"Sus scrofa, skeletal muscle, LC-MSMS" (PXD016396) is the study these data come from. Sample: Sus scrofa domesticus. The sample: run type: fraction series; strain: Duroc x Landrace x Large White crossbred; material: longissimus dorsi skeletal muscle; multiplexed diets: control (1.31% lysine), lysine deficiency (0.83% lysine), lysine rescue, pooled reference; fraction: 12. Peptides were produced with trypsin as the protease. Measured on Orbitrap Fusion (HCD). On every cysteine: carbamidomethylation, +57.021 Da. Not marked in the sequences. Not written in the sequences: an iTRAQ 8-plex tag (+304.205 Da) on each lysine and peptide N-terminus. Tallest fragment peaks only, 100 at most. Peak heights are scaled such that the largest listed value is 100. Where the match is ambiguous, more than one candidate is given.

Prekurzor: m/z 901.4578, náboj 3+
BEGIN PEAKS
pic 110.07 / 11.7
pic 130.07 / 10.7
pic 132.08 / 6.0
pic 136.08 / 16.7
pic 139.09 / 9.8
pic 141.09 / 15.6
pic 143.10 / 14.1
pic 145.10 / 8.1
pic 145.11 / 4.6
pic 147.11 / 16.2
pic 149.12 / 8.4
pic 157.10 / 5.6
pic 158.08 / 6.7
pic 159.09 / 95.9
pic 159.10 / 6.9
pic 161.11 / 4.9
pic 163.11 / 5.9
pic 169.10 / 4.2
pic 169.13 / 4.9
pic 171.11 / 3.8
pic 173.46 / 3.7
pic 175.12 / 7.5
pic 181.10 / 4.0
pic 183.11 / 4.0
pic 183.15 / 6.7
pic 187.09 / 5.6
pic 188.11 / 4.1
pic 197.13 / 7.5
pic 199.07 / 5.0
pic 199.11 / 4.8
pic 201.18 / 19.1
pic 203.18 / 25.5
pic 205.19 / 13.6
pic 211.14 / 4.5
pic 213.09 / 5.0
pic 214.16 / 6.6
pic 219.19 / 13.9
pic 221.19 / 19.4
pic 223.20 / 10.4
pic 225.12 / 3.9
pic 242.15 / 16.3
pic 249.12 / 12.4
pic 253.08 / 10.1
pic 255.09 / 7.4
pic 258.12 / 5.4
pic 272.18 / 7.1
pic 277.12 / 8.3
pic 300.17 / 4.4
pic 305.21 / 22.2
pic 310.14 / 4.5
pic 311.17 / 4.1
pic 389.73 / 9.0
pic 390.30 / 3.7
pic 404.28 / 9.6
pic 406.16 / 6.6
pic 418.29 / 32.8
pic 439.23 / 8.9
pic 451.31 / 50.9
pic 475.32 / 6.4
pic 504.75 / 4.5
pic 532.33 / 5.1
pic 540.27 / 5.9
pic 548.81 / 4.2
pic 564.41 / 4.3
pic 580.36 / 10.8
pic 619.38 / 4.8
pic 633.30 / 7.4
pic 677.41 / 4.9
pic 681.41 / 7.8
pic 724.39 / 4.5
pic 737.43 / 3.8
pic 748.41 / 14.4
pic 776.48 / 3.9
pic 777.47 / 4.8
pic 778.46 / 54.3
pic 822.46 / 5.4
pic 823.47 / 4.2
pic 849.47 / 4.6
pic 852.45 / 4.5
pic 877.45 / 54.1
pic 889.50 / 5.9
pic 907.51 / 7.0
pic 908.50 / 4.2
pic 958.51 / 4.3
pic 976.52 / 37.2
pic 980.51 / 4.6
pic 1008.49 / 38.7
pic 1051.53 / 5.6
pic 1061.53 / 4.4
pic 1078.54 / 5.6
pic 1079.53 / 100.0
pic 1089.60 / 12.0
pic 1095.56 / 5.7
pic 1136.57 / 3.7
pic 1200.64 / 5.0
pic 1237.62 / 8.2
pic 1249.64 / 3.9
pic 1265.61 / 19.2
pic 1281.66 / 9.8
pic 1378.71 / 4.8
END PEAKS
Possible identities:
1) IGGSEEMAW(+15.99)LQICEPTEK, probability 99%
Calculated mass: 2701.3553 Da | Precursor error: -1.4 ppm | Explained intensity: 46% | Bond coverage: 12 of 17 | Observed mass: 2701.352 Da
Peaks accounted for: {"y1 +K": 451.31, "y2 +E": 580.36, "y3 +T": 681.41, "y4 +P": 778.46, "y4++": 389.73, "y5 +E": 907.51, "b1 +I": 418.29, "b2 +G": 475.32, "b3 +G": 532.33, "b5 +SE": 748.41, "b6 +E": 877.45, "b7 +M": 1008.49, "b8 +A": 1079.53, "y5-H2O": 889.50, "b8-H2O": 1061.53, "a1": 390.30, "a8": 1051.53, "internal PT-CO": 171.11, "internal PT-H2O": 181.10, "internal PT": 199.11, "internal LQ-CO": 214.16, "internal LQ": 242.15, "Imm-W": 159.09}